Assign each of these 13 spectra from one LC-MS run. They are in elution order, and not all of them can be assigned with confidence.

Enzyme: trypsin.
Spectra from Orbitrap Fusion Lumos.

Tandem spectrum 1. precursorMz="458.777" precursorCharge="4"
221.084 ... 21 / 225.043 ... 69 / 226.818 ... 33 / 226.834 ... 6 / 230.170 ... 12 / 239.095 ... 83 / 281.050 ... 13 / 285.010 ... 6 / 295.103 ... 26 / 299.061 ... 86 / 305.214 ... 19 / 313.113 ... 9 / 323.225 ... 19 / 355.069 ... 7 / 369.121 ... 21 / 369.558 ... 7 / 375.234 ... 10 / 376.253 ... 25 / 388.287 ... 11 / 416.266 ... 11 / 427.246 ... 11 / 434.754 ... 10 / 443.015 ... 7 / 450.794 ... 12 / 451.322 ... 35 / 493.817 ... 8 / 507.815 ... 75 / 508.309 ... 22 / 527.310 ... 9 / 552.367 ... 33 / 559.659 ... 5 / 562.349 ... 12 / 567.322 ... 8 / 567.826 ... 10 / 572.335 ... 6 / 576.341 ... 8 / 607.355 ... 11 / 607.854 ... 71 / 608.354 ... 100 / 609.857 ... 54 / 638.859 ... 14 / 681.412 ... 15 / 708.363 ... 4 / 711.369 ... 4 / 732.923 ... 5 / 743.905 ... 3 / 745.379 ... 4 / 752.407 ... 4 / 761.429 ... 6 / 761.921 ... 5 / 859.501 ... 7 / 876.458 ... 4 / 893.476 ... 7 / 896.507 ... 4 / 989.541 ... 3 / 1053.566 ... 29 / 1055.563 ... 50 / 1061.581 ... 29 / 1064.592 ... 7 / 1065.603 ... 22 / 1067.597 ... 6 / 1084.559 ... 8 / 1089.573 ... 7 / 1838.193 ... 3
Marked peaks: 451.32 y1, 552.37 y2, 681.41 y3, 450.79 b2^2, 507.82 b3^2, 576.34 b4^2, 567.83 b4-17^2, 305.21 cleaved tag
Rank 1: [+304.2071]-K[+304.2071]YNHETK[+304.2071]
Chance of being right: 80%
Lower-ranked matches: other 20%

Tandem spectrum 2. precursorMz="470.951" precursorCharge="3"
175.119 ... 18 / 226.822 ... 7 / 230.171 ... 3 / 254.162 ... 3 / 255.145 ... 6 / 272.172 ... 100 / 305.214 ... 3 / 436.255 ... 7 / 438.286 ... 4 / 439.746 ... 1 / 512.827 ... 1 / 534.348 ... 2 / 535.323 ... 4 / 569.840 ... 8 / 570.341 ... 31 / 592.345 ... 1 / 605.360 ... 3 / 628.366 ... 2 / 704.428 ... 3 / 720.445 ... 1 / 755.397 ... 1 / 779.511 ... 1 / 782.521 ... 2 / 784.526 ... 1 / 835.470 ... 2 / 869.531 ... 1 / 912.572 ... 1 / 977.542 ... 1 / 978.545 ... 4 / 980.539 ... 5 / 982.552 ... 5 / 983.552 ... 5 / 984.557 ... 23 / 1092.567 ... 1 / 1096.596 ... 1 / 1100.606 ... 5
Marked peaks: 175.12 y1, 272.17 y2, 436.26 b1, 535.32 b2, 592.35 b3, 512.83 b4^2, 570.34 b5^2, 254.16 y2-18, 255.15 y2-17, 605.36 internal-GK[+304.2071]D, 704.43 internal-VGK[+304.2071]D, 305.21 cleaved tag
Rank 1: [+304.2071]-MVGK[+304.2071]DPR
Chance of being right: 90%

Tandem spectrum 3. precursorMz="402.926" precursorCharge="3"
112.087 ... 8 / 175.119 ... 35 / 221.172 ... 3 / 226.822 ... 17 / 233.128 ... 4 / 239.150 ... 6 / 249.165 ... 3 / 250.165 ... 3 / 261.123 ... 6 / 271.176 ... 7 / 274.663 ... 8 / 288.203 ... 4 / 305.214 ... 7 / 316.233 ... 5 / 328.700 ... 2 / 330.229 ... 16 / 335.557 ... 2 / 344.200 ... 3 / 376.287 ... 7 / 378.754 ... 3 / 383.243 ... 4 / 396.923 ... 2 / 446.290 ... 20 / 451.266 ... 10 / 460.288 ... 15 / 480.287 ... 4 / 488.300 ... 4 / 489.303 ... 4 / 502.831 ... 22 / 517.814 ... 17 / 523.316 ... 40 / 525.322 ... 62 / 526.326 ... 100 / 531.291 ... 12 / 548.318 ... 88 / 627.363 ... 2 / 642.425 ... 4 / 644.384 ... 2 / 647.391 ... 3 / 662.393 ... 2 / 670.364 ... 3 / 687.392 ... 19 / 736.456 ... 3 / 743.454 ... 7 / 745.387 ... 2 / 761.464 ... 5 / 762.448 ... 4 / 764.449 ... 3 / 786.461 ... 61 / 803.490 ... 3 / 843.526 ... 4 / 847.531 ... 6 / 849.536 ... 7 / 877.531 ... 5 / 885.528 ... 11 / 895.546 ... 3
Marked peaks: 175.12 y1, 288.20 y2, 451.27 y3, 548.32 y4, 274.66 y4^2, 803.49 y6, 330.23 b3^2, 378.75 b4^2, 460.29 b5^2, 271.18 y2-17, 531.29 y4-17, 687.39 y5-17, 344.20 y5-17^2, 786.46 y6-17, 642.43 b3-17, 376.29 a1, 396.92 precursor-18^3, 233.13 internal-PY-28, 261.12 internal-PY, 112.09 Imm-R-17, 305.21 cleaved tag
Rank 1: [+304.2071]-VVRPYIR
Chance of being right: 85%
Lower-ranked matches: other 15%

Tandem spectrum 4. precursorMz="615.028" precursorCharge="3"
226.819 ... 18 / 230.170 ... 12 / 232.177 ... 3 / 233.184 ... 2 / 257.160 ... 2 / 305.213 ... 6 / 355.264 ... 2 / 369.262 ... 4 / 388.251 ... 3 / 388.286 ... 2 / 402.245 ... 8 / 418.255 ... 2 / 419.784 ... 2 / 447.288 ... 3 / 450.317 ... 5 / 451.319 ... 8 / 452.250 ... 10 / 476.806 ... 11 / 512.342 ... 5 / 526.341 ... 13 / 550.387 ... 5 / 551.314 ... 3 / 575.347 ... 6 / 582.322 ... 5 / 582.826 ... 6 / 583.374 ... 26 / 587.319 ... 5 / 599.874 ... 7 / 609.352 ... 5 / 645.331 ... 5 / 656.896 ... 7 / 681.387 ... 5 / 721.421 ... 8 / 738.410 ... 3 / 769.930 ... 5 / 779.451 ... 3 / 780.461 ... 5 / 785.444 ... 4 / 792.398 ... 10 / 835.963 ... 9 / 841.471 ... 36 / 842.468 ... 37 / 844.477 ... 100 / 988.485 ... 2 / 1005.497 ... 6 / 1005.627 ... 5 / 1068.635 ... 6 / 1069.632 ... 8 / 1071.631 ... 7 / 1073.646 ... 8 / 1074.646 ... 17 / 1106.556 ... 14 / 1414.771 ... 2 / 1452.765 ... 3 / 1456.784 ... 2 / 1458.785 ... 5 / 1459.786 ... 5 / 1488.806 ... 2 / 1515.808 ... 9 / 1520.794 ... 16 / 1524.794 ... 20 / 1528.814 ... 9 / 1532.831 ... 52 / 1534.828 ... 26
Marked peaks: 402.25 y3, 645.33 y5, 792.40 y6, 1106.56 y9, 369.26 b1^2, 419.78 b2^2, 476.81 b3^2, 526.34 b4^2, 599.87 b5^2, 656.90 b6^2, 721.42 b7^2, 785.44 b8^2, 257.16 y2-17, 988.49 y8-17, 609.35 precursor-17^3, 305.21 cleaved tag
Rank 1: [+304.2071]-K[+304.2071]TNVFNEQVR
Chance of being right: 99%

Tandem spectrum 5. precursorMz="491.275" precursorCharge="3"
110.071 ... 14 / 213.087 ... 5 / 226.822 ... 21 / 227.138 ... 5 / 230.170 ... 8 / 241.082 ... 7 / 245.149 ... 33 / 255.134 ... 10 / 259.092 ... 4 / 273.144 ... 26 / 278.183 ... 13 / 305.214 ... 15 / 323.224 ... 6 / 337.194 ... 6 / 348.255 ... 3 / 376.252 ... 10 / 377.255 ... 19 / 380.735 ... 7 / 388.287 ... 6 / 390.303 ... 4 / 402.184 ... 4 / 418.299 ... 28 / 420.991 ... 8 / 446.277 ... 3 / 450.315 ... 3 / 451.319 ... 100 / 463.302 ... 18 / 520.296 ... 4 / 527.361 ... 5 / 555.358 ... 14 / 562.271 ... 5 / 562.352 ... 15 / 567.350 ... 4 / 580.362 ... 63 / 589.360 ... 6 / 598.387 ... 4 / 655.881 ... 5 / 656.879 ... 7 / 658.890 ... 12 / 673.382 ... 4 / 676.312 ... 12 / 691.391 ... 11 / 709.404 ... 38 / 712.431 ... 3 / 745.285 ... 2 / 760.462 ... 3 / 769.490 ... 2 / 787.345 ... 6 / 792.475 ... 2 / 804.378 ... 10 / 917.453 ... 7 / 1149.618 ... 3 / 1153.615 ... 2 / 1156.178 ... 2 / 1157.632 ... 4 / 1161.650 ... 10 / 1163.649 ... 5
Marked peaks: 562.27 y5, 676.31 y6, 804.38 y7, 917.45 y8, 418.30 b1, 555.36 b2, 278.18 b2^2, 787.35 y7-17, 390.30 a1, 527.36 a2, 110.07 Imm-H, 305.21 cleaved tag
Rank 1: [+304.2071]-LHLQNGGSWR
Chance of being right: 75%
Lower-ranked matches: other 25%

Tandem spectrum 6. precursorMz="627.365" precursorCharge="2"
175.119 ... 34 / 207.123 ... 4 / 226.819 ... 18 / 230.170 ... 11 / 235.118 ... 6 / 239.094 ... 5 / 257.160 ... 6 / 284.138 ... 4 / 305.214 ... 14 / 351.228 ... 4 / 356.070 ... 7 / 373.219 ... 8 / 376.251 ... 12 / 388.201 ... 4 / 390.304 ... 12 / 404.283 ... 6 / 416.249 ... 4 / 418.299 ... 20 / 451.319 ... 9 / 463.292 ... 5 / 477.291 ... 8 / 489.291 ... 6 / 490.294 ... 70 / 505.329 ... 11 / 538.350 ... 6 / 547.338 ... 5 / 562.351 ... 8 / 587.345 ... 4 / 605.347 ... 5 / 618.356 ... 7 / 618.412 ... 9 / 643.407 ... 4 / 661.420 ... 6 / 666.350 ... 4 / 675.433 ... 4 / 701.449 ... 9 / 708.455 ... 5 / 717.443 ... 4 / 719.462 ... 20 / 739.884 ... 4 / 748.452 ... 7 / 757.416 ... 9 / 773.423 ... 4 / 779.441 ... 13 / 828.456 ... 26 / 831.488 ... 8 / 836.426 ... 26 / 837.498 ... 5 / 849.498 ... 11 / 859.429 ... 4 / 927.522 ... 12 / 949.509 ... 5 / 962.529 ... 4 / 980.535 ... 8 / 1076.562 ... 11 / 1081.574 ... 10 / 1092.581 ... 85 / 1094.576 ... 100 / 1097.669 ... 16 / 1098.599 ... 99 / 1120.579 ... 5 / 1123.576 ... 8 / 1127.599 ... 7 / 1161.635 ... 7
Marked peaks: 175.12 y1, 836.43 y8, 418.30 b1, 562.35 b3, 661.42 b4, 748.45 b5, 849.50 b6, 980.54 b7, 257.16 y2-17, 388.20 y3-17, 643.41 b4-18, 831.49 b6-18, 962.53 b7-18, 390.30 a1, 618.36 precursor-18^2, 305.21 cleaved tag
Rank 1: [+304.2071]-IGSVSTMVR
Chance of being right: 95%

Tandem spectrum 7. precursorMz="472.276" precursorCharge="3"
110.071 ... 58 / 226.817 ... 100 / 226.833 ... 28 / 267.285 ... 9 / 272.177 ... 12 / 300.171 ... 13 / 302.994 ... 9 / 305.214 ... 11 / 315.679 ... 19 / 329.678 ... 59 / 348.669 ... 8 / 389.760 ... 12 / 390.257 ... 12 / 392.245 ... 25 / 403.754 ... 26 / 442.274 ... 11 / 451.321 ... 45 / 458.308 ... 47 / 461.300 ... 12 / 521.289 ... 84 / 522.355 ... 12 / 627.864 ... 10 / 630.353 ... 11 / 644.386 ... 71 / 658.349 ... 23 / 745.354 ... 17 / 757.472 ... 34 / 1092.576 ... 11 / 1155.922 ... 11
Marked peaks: 458.31 y4, 644.39 y5, 757.47 y6, 392.25 b1, 521.29 b2, 658.35 b3, 329.68 b3^2, 630.35 a3, 272.18 internal-LW-28, 300.17 internal-LW, 110.07 Imm-H, 305.21 cleaved tag
Rank 1: [+304.2071]-SEHLWIVAR
Chance of being right: 80%
Lower-ranked matches: other 20%

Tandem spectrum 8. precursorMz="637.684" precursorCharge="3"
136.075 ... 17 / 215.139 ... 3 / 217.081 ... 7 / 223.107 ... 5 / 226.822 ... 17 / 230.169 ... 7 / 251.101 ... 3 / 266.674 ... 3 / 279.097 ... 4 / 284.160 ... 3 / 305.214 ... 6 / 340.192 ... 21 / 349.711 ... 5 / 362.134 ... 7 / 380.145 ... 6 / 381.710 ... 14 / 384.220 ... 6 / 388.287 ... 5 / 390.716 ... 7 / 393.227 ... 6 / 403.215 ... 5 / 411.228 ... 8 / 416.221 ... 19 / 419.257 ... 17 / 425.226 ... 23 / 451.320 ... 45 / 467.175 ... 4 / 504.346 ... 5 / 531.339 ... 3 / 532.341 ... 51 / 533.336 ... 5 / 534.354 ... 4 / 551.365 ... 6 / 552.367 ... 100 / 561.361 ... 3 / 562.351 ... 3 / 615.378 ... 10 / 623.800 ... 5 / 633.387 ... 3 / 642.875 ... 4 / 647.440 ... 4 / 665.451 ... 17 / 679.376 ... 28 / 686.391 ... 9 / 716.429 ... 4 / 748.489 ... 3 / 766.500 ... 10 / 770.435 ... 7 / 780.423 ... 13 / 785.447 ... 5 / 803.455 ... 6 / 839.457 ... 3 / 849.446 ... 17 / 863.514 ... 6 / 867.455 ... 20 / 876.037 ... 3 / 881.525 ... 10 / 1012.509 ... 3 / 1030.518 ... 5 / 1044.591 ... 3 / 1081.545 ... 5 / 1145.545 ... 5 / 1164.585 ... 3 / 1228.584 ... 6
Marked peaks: 451.32 y1, 552.37 y2, 665.45 y3, 766.50 y4, 881.53 y5, 1044.59 y6, 419.26 b1, 532.34 b2, 679.38 b3, 780.42 b4, 867.46 b5, 1030.52 b6, 1145.55 b7, 534.35 y2-18, 647.44 y3-18, 748.49 y4-18, 863.51 y5-18, 615.38 b3-64, 716.43 b4-64, 803.46 b5-64, 849.45 b5-18, 1012.51 b6-18, 1081.55 b7-64, 1228.58 b8-18, 504.35 a2, 839.46 a5, 215.14 internal-TL, 217.08 internal-DT, 223.11 internal-SY-28, 251.10 internal-SY, 279.10 internal-YD, 362.13 internal-YDT-18, 380.15 internal-YDT, 467.18 internal-TSYD, 136.08 Imm-Y, 305.21 cleaved tag
Rank 1: [+304.2071]-NLM[+15.9949]TSYDTLTK[+304.2071]
Chance of being right: 99%

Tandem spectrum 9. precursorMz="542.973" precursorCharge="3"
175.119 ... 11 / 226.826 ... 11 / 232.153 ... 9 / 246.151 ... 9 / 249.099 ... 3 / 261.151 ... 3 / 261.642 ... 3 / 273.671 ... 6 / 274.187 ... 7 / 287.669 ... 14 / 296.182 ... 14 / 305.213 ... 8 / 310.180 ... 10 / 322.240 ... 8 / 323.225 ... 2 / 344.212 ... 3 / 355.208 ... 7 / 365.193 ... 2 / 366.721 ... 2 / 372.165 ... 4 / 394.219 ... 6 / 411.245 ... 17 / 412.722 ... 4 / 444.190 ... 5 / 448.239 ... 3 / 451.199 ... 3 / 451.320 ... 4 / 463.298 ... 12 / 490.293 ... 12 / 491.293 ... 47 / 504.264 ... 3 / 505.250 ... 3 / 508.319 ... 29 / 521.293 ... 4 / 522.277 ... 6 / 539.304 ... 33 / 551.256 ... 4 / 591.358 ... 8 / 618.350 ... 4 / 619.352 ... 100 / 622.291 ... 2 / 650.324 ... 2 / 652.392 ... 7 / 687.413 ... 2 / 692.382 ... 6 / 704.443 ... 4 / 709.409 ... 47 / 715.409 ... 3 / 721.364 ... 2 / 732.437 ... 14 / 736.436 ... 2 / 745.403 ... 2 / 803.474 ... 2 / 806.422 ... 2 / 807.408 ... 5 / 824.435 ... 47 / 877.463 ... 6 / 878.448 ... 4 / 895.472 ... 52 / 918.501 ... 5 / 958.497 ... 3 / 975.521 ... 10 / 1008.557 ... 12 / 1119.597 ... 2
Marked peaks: no ion series assigned
Rank 1: no peptide assigned

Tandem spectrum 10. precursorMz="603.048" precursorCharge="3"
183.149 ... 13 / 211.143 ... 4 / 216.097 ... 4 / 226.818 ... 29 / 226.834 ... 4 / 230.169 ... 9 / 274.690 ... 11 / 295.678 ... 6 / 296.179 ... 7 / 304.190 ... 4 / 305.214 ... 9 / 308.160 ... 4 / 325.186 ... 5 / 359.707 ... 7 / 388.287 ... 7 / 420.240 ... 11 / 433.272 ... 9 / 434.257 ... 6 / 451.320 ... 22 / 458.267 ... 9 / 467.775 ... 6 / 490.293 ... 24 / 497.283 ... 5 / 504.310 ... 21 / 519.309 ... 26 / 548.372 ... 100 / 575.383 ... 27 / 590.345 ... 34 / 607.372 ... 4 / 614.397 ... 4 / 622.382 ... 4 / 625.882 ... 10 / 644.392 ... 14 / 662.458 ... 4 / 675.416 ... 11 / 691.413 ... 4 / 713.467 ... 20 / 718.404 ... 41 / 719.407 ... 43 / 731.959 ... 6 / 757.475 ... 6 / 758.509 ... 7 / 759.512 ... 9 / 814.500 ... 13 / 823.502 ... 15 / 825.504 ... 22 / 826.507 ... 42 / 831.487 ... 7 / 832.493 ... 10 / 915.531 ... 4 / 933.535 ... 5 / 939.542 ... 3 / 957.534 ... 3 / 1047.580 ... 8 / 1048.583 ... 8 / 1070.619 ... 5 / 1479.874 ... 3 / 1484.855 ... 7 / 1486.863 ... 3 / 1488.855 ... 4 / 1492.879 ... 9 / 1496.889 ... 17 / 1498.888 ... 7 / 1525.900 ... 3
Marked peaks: 614.40 y6, 713.47 y7, 957.53 y9, 1070.62 y10, 625.88 b6^2, 675.42 b7^2, 731.96 b8^2, 305.21 cleaved tag
Rank 1: [+304.2071]-K[+304.2071]LEDVGVLVAR
Chance of being right: 90%
Likely also present: [+304.2071]-EPIIGLTGTNGK[+304.2071] (3+), giving 451.32 y1, 622.38 y3, 644.39 b3, 757.48 b4, 814.50 b5

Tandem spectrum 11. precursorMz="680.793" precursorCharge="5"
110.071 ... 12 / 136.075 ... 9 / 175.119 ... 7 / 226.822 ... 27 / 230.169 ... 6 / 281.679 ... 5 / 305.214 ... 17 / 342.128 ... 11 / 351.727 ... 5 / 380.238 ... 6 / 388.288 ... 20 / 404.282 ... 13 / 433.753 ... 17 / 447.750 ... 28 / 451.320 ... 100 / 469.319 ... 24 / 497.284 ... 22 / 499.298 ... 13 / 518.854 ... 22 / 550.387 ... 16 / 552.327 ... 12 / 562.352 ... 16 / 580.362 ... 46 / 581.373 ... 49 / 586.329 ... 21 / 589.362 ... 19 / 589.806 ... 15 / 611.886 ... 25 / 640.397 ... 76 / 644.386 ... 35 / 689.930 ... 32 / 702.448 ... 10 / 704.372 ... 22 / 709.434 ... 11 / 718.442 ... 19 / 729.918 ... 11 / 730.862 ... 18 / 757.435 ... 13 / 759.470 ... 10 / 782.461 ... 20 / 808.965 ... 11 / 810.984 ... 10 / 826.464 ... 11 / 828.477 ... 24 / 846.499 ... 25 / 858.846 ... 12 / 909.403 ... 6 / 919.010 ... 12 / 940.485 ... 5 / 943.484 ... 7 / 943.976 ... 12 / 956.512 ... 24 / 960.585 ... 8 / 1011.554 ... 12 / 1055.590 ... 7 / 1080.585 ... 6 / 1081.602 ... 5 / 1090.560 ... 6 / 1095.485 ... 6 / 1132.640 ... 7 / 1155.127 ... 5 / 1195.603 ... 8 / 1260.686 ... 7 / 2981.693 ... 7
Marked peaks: 175.12 y1, 499.30 y4, 586.33 y5, 956.51 y8, 1055.59 y9, 808.97 y11^2, 919.01 y13^2, 1011.55 y15^2, 469.32 b3^2, 518.85 b4^2, 611.89 b6^2, 640.40 b7^2, 689.93 b8^2, 718.44 b9^2, 810.98 b11^2, 1080.59 y17-18^2, 709.43 b9-18^2, 2981.69 b20-17, 136.08 Imm-Y, 305.21 cleaved tag
Rank 1: [+304.2071]-K[+304.2071]TVVADGVGQGYK[+304.2071]EVQEISPNLR
Chance of being right: 99%

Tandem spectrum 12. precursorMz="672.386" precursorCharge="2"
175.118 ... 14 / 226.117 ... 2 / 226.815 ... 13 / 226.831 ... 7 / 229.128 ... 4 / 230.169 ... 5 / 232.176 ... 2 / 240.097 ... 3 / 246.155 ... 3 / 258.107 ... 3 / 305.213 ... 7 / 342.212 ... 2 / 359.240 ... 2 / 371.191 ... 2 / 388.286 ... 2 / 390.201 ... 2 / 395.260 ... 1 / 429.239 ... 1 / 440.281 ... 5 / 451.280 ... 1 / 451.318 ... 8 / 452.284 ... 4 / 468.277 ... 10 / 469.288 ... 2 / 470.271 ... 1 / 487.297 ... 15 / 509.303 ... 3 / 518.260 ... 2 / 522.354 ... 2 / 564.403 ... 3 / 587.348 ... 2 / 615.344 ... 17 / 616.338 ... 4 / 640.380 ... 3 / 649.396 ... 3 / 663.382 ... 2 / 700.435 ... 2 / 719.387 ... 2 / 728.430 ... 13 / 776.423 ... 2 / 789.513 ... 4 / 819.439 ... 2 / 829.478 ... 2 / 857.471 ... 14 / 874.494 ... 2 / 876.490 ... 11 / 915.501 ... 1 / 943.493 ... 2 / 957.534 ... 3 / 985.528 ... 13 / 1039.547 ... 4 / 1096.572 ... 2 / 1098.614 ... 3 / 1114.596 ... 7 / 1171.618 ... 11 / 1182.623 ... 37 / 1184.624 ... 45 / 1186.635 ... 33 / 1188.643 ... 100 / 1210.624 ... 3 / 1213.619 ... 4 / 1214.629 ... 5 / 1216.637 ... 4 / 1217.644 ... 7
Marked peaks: 175.12 y1, 246.16 y2, 359.24 y3, 487.30 y4, 616.34 y5, 876.49 y7, 468.28 b1, 615.34 b2, 728.43 b3, 857.47 b4, 985.53 b5, 1098.61 b6, 229.13 y2-17, 342.21 y3-17, 469.29 y4-18, 470.27 y4-17, 440.28 a1, 587.35 a2, 700.44 a3, 829.48 a4, 957.53 a5, 663.38 precursor-18^2, 371.19 internal-IEQ, 390.20 internal-FIE, 518.26 internal-FIEQ, 305.21 cleaved tag
Rank 1: [+304.2071]-YFIEQIAR
Chance of being right: 99%

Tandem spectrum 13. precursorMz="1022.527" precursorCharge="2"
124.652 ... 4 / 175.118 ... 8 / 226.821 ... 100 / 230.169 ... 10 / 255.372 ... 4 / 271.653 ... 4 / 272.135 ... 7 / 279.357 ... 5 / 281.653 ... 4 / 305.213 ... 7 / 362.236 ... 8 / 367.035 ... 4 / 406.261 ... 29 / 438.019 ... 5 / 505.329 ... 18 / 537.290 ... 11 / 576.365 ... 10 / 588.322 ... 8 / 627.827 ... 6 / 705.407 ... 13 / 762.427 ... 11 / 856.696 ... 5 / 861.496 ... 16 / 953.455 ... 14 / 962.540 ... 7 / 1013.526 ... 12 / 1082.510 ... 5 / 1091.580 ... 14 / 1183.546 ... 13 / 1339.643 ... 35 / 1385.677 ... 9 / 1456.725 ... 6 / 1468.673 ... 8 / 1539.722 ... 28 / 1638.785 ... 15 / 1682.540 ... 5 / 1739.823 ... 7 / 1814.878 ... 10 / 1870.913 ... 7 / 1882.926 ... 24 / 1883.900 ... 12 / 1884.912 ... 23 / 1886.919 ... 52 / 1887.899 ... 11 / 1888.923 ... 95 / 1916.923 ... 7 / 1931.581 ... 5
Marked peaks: 175.12 y1, 588.32 y4, 953.46 y7, 1082.51 y8, 1183.55 y9, 1339.64 y11, 1468.67 y12, 1539.72 y13, 1638.79 y14, 406.26 b1, 505.33 b2, 576.37 b3, 705.41 b4, 762.43 b5, 861.50 b6, 962.54 b7, 1091.58 b8, 1385.68 b10, 1456.73 b11, 272.14 y2-17, 1013.53 precursor-18^2, 305.21 cleaved tag
Rank 1: [+304.2071]-TVAEGVTEYMAWLNR
Chance of being right: 99%